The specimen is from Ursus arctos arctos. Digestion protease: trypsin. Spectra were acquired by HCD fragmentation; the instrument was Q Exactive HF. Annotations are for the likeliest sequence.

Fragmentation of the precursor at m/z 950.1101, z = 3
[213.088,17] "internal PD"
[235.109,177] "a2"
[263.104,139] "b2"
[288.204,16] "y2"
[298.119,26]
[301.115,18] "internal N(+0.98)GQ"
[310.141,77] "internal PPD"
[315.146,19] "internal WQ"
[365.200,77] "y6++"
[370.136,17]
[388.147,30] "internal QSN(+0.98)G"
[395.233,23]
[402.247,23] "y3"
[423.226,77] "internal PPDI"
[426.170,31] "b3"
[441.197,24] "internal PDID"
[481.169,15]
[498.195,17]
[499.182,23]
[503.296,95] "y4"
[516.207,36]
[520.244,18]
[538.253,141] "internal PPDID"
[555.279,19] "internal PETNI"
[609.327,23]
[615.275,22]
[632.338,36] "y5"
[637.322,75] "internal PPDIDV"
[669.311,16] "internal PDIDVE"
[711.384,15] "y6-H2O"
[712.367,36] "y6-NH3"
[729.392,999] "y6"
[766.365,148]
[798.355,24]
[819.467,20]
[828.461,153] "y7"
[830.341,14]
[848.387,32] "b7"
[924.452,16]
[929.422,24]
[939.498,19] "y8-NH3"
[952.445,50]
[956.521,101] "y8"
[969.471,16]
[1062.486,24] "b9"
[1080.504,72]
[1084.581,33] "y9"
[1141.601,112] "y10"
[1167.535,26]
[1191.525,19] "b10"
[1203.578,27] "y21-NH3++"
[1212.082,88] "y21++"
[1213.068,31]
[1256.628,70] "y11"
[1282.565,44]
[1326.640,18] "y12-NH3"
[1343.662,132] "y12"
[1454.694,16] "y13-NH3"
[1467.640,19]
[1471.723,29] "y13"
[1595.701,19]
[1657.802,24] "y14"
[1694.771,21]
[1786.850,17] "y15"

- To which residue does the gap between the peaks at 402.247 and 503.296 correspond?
  Measured gap 101.049 versus residue mass 101.048: a match to threonine (T).

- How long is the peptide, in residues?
  It has 24 residues.

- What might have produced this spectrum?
  DFYPPDIDVEWQSN(+0.98)GQQVPETNIR [high, 99%]

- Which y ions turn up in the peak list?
  y2, y3, y4, y5, y6, y7, y8, y9, y10, y11, y12, y13, y14, y15 and y21.

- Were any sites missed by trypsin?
  Zero missed sites.